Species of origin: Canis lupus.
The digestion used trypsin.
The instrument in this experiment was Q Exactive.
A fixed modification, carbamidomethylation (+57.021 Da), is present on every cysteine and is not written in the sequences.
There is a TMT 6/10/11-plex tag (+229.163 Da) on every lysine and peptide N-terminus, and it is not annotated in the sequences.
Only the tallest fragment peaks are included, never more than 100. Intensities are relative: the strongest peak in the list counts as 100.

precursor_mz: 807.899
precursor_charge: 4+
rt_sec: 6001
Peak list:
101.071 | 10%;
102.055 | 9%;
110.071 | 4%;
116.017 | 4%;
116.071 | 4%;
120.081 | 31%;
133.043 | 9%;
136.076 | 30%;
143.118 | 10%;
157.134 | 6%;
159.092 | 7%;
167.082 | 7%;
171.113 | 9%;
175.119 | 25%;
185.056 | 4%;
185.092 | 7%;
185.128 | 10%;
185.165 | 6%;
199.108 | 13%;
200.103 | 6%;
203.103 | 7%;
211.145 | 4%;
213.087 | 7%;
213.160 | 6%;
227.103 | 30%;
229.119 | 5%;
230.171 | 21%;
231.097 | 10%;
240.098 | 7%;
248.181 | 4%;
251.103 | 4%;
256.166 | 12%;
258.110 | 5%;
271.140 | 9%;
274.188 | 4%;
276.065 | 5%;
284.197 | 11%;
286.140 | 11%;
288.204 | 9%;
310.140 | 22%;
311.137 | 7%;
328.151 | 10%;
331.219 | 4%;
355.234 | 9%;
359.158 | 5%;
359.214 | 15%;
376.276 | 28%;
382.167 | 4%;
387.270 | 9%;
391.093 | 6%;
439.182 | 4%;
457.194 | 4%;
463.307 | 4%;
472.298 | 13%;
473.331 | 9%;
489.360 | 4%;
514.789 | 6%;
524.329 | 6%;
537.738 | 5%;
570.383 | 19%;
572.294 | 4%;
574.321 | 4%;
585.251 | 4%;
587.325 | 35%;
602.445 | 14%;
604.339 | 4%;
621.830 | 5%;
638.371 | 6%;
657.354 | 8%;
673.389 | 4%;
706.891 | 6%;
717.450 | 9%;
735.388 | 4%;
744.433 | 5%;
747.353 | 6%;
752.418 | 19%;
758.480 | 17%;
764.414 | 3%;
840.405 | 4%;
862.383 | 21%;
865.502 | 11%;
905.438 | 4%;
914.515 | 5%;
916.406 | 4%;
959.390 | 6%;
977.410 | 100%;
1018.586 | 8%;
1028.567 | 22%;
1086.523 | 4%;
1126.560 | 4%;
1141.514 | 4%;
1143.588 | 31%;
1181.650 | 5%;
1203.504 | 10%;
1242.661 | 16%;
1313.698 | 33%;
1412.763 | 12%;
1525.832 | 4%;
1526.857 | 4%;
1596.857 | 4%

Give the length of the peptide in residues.
Length: 26 residues.

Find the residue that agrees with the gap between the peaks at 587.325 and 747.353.
The difference is 160.028, which corresponds to cysteine (C) with carbamidomethylation, residue mass 160.031.

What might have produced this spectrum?
ELDCDDPETEQAALVAVDYINNHVLR, 99%

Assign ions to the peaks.
175.12 (y1), 288.20 (y2), 387.27 (y3), 524.33 (y4), 638.37 (y5), 752.42 (y6), 865.50 (y7), 1028.57 (y8), 514.79 (y8++), 1143.59 (y9), 572.29 (y9++), 1242.66 (y10), 621.83 (y10++), 1313.70 (y11), 657.35 (y11++), 1412.76 (y12), 706.89 (y12++), 1525.83 (y13), 359.21 (b1), 472.30 (b2), 587.33 (b3), 747.35 (b4), 862.38 (b5), 977.41 (b6), 1203.50 (b8), 735.39 (y6-NH3), 1126.56 (y9-NH3), 959.39 (b6-H2O), 331.22 (a1), 143.12 (internal VA-CO), 157.13 (internal AL-CO), 171.11 (internal VA), 185.09 (internal DP-CO), 185.13 (internal AL), 185.17 (internal LV-CO), 199.11 (internal PE-CO), 200.10 (internal QA), 203.10 (internal ET-CO), 213.09 (internal DP), 213.16 (internal LV), 227.10 (internal PE), 229.12 (internal LD), 231.10 (internal ET), 240.10 (internal EQ-H2O), 256.17 (internal AAL), 258.11 (internal EQ), 271.14 (internal QAA), 276.07 (internal DC), 284.20 (internal ALV), 286.14 (internal AVD), 310.14 (internal PET-H2O), 328.15 (internal PET), 355.23 (internal AALV), 359.16 (internal TEQ), 391.09 (internal DCD), 457.19 (internal PETE), 585.25 (internal PETEQ), 101.07 (immonium Q), 102.06 (immonium E), 110.07 (immonium H), 133.04 (immonium C(cam)), 136.08 (immonium Y), 230.17 (cleaved tag)

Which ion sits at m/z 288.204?
m/z 288.204 is due to y2, that is, the last 2 residues (LR), charge 1+.

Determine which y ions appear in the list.
y1, y2, y3, y4, y5, y6, y7, y8, y9, y10, y11, y12 and y13.

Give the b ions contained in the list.
b1, b2, b3, b4, b5, b6 and b8.

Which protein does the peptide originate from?
Alpha-2-HS-glycoprotein (AHSG, A0A8C0P2U0), residues 29 to 54.